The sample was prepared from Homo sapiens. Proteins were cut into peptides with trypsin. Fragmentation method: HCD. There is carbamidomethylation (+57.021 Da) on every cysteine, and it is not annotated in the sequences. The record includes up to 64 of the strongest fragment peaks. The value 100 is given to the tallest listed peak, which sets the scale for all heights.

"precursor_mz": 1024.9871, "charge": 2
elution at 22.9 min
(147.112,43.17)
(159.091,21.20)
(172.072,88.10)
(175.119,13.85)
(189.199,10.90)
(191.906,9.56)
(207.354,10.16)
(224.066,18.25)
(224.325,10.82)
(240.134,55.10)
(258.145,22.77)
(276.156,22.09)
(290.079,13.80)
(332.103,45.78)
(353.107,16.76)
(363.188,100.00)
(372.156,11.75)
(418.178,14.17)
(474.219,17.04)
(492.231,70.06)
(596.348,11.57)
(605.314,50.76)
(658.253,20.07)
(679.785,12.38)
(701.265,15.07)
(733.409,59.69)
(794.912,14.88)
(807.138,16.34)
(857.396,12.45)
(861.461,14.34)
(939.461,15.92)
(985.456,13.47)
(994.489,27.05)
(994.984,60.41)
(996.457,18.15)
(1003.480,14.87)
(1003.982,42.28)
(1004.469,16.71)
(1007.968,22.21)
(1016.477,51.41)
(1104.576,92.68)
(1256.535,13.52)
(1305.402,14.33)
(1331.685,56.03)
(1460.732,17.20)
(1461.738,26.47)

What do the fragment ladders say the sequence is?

Charge 2+ and m/z 1024.9871 put the neutral mass of the precursor at 2047.960 Da.

y-ion ladder, read starting at the C-terminus, from H2O plus a proton (19.018):
y1 147.112: +128.094 = K
y2 276.156: +129.044 = E
y3 363.188: +87.032 = S
y4 492.231: +129.043 = E
y5 605.314: +113.083 = L/I
y6 733.409: +128.095 = K
y7 861.461: +128.052 = Q
y9 1104.576: +243.115 = a gap that may be D + K, or G + W, or R + S (this step gives no order)
y11 1331.685: +227.109 = a gap that may be L/I + N, or Q + V (this step gives no order)
y12 1460.732: +129.047 = E
MH+ exceeds the last y ion by 588.23, corresponding to residues left unassigned

The b-ion series, read from the N-terminus, with a start of 1.007 (one proton):
b(n) 172.072: +171.065 = a gap that may be G + N (this step gives no order)
b(n) 332.103: +160.031 = C(+57.02)

Given the precursor mass, the b ion at 332.103 and the y ion at 1460.732 break bonds that are 257.14 apart: a gap that may be E + K, or R + T (this step gives no order)

That gives (171.065 Da)C(257.14 Da)E(227.109 Da)(243.115 Da)QKLESEK; these steps do not settle the rest. Mass does not tell L from I, so L stands for either.

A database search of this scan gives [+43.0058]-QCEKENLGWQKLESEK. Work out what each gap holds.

171.065 = [+43.0058]-Q (calculated 171.064)
257.14 = EK (calculated 257.138)
227.109 = NL (calculated 227.127)
243.115 = GW (calculated 243.101)
Peptide mass: 2047.963 Da (calculated).

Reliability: 99%
Ions assigned: 147.11 (y1), 276.16 (y2), 363.19 (y3), 492.23 (y4), 605.31 (y5), 733.41 (y6), 861.46 (y7), 1104.58 (y9), 1331.69 (y11), 1460.73 (y12), 794.91 (y13++), 939.46 (y15++), 172.07 (b1), 332.10 (b2), 258.15 (y2-H2O), 474.22 (y4-H2O), 701.27 (b5-NH3), 1016.48 (precursor-NH3++), 290.08 (int CE), 418.18 (int CEK), 159.09 (W immonium), 1461.74 (y12 iso1)